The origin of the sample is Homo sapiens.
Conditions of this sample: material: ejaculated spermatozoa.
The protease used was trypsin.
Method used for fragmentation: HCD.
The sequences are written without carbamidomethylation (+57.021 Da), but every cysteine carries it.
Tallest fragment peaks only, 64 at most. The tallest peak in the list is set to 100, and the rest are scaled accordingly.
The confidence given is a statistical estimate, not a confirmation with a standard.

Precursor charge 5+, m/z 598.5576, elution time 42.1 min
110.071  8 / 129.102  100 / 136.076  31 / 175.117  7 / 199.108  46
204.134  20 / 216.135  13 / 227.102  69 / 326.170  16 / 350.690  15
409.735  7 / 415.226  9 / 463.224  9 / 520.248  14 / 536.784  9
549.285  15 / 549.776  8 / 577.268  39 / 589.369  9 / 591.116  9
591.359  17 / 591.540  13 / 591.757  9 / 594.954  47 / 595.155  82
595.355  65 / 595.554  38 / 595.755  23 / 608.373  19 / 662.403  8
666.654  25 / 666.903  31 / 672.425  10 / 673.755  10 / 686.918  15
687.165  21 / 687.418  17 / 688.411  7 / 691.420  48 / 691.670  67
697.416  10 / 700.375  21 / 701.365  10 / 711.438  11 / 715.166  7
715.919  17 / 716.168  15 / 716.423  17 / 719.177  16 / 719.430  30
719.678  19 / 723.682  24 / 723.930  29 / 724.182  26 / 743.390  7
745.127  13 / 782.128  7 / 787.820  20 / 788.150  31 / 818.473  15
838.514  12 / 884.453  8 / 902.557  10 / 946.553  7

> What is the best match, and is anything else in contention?
1. PEVSSKGATISKKGFKKAVVKTQKKEGK, 99%

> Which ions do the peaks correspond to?
129.10 y1-H2O, 199.11 a2, 204.13 y2, 227.10 b2, 326.17 b3, 409.74 y7²⁺, 589.37 y5, 594.95 precursor-H2O⁵⁺, 595.16 precursor-NH3⁵⁺, 595.36 precursor-NH3⁵⁺ iso1, 595.55 precursor-NH3⁵⁺ iso2, 595.76 precursor-NH3⁵⁺ iso3, 608.37 y11²⁺, 672.43 y12²⁺, 673.76 y18³⁺, 711.44 y19³⁺, 745.13 y20³⁺, 787.82 y22³⁺, 788.15 y22³⁺ iso1, 818.47 y7, 838.51 y15²⁺, 902.56 y16²⁺, 946.55 y8

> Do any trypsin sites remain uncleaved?
The missed-cleavage count is 8, with no cut after K6, K12, K13, K16, K17, K21, K24 and K25.

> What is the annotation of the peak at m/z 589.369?
m/z 589.369 represents y5, namely the last 5 residues (KKEGK), charge 1+.